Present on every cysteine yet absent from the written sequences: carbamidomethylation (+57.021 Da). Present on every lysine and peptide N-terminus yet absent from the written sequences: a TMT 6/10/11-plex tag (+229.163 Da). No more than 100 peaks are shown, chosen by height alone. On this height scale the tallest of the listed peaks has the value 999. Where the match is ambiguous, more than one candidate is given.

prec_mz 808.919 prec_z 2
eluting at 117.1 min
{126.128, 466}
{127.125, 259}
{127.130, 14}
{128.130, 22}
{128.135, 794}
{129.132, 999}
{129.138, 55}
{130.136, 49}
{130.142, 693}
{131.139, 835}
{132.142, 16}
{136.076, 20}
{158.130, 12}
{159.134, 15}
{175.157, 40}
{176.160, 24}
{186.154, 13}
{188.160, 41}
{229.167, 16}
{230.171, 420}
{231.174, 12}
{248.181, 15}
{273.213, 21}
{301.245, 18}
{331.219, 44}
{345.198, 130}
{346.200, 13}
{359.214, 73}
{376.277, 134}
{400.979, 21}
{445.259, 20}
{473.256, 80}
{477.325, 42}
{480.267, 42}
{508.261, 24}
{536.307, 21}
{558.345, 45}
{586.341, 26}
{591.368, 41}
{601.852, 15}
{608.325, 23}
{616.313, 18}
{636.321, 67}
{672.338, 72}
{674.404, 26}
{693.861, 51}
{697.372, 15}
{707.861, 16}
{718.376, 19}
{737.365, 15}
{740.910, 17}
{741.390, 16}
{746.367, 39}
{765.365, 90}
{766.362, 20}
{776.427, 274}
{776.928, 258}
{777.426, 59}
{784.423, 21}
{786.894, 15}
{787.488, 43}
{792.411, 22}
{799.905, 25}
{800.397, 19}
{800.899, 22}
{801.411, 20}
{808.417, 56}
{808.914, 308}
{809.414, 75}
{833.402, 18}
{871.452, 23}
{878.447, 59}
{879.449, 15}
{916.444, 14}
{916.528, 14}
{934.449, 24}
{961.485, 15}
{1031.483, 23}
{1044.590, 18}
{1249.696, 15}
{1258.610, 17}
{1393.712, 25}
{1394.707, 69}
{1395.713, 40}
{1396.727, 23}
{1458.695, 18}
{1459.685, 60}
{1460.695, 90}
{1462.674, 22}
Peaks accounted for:
mz,ion
376.28,y1 +K
536.31,y2 +C
784.42,y4 +TF
871.45,y5 +S
1031.48,y6 +C
1258.61,y8 +NL
359.21,b1 +E
473.26,b2 +N
586.34,b3 +L
746.37,b4 +C
833.40,b5 +S
934.45,b6 +T
916.44,b6-H2O
331.22,a1
445.26,a2
558.35,a3
718.38,a4
799.91,p-H2O^2+
808.91,p^2+
230.17,intact tag
126.13,tag reporter
127.13,tag reporter
127.13,tag reporter
128.13,tag reporter
128.14,tag reporter
129.13,tag reporter
129.14,tag reporter
130.14,tag reporter
130.14,tag reporter
131.14,tag reporter
132.14,tag reporter iso1
231.17,intact tag iso1
809.41,p^2+ iso1
Proposed sequence: ENLCSTFCK
P(correct): 99%
Calculated monoisotopic mass: 1615.8104 Da; Share of listed intensity explained: 71%; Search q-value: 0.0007; Protein match: Alpha-S2-casein (CSN1S2, P02663); Protein's organism: Bos taurus; Order taken from the database: none

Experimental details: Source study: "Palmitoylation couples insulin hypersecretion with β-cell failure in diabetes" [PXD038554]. Species of origin: Mus musculus. Sample details: material: pancreatic islets; extract: acyl-RAC palmitoylated protein enrichment. Digested with trypsin. Recorded on Q Exactive HF.